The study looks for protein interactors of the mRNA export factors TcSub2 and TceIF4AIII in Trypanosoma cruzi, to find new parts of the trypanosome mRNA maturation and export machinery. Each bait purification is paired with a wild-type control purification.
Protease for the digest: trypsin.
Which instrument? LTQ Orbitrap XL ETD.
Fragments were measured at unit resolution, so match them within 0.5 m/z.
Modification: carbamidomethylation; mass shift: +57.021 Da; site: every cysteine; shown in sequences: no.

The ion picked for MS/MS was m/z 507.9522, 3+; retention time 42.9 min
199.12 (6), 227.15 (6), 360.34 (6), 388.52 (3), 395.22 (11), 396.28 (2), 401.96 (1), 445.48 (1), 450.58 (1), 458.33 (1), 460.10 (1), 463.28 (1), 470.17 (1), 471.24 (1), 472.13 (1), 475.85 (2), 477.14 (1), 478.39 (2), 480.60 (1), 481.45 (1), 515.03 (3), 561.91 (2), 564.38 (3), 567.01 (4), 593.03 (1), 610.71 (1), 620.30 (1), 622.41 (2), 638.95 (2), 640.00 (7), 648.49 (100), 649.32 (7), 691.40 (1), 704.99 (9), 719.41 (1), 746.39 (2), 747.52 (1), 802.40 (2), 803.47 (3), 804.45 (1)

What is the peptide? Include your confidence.
* IIYKDLGPQVGYR 99%

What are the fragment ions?
- 648.49: y11^2+
- 395.22: y3
- 704.99: y12^2+
- 360.34: y6^2+
- 199.12: a2
- 227.15: b2
- 567.01: y10^2+
- 564.38: b10^2+
- 515.03: b9^2+
- 803.47: b7
- 622.41: y5
- 746.39: b6
- 396.28: y3 13C
- 747.52: b6 13C
- 804.45: b7 13C